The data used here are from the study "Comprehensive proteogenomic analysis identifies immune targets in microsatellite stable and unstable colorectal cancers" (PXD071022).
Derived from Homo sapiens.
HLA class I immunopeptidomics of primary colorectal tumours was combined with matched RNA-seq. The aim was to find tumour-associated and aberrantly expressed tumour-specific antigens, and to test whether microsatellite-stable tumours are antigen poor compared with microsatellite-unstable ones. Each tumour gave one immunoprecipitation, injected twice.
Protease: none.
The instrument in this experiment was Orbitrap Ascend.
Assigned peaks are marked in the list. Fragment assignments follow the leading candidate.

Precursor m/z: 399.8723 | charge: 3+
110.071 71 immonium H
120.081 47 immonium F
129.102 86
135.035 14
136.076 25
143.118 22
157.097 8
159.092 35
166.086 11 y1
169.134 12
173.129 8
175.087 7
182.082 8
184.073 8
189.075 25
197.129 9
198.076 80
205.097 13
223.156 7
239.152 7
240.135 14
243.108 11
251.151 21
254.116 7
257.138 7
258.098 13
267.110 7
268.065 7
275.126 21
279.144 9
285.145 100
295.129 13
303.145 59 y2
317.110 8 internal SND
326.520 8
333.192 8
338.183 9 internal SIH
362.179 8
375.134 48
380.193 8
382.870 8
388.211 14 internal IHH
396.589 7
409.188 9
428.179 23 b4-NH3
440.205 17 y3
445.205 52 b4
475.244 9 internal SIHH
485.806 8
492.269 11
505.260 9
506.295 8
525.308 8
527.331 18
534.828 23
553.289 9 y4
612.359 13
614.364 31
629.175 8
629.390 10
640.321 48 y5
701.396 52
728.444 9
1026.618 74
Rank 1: KSNDISIHHF - 99%
Modifications: none | Precursor error: +1.0 ppm | Share of listed intensity explained: 28% | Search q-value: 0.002 | Measured neutral mass: 1196.595 Da